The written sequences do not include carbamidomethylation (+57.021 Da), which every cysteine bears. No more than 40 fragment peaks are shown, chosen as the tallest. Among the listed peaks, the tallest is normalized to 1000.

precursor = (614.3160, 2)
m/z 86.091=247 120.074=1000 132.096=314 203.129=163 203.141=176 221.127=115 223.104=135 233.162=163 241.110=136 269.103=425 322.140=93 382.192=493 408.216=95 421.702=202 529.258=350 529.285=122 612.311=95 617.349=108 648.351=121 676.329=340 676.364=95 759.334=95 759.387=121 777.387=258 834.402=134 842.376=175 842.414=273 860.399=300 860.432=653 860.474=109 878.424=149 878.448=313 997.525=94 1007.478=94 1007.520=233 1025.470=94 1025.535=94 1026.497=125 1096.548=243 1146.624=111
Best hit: MHIFFTTFAL - near certain
Mods: none
Elemental formula: C61H86N12O13S
Error: +1.3 ppm
Intensity explained: 34%
Cleavages seen: 8 of 9
Protein: Fibulin-2 (FBLN2, P98095)
Location: 1175-1184
Protein's organism: Homo sapiens
Neutral mass: 1226.617 Da
Peak assignments:
| m/z | ion |
|---|---|
| 203.141 | y2+ |
| 269.103 | b2+ |
| 382.192 | b3+ |
| 529.258 | b4+ |
| 676.329 | b5+ |
| 777.387 | b6+ |
| 878.424 | b7+ |
| 1096.548 | b9+ |
| 860.399 | b7-H2O+ |
| 1007.478 | b8-H2O+ |
| 241.110 | a2+ |

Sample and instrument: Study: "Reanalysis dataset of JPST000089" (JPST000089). The sample originates from Homo sapiens. Conditions of this sample: strain: TIG-120; material: dermal fibroblast cells. Cleavage enzyme: trypsin. Data acquired on TripleTOF 5600.